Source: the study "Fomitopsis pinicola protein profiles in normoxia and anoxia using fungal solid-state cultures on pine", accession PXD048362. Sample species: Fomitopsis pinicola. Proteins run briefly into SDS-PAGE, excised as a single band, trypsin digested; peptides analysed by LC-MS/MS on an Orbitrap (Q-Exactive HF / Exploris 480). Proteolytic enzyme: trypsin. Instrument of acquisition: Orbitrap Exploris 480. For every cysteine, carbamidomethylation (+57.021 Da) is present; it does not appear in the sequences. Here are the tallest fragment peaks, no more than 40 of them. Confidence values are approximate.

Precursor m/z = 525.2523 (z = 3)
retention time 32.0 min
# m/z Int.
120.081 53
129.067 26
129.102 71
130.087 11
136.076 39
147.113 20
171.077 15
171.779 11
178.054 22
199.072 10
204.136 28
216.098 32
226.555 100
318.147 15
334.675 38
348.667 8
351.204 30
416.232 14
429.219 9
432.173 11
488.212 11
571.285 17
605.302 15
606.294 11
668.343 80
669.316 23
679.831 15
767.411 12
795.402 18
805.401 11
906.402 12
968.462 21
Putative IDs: {"TNFDKYHPGYFGK": "99%"}
Mass error: -0.7 ppm
Intensity explained: 64%
Bond coverage: 8 of 12
Measured neutral mass: 1572.735 Da
Peak identities: {"y1 +K": 147.113, "y2 +G": 204.136, "y3 +F": 351.204, "y5 +GY": 571.285, "y6 +P": 668.343, "y6++": 334.675, "y7 +H": 805.401, "y8 +Y": 968.462, "y11++ +FDK": 679.831, "b2 +TN": 216.098, "b5 +FDK": 606.294, "b7 +YH": 906.402, "y1-H2O": 129.102, "y1-NH3": 130.087, "b2-NH3": 199.072, "int PGY": 318.147, "imm. F": 120.081, "imm. Y": 136.076}